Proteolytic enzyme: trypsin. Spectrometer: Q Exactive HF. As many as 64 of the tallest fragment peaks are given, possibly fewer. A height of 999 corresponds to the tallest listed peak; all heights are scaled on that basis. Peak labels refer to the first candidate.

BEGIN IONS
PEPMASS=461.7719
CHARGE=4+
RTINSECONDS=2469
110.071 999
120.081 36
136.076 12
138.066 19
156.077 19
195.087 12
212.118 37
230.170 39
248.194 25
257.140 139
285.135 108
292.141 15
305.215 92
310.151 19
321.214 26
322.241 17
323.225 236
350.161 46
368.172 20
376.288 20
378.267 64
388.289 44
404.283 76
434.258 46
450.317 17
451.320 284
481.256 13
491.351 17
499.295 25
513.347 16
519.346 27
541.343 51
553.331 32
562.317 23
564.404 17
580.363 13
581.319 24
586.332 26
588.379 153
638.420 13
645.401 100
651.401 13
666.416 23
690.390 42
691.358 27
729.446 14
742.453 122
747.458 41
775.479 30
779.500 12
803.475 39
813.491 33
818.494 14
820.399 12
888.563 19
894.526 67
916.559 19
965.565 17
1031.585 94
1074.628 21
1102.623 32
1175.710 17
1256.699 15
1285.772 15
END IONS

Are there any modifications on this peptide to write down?
Yes, it bears a TMTpro tag on the N-terminus and a TMTpro tag on K11.

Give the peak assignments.
imm. H = 110.071, imm. F = 120.081, internal GH = 195.087, internal PGH = 292.141, cleaved tag = 305.215, y1 = 451.320, y2 = 588.379, y3 = 645.401, b3 = 690.390, y4 = 742.453, a4 = 775.479, b4 = 803.475, y5 = 813.491, a5 = 888.563, b5 = 916.559, b6 = 1031.585, a7 = 1074.628, b7 = 1102.623, b9 = 1256.699

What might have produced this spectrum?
{"(tmtpro)-HFTILDAPGHK(tmtpro)": "high, 99%"}

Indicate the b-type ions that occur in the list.
b3, b4, b5, b6, b7 and b9.

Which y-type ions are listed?
y1, y2, y3, y4 and y5.

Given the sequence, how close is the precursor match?
With a calculated m/z of 461.7723, the error comes to -0.9 ppm.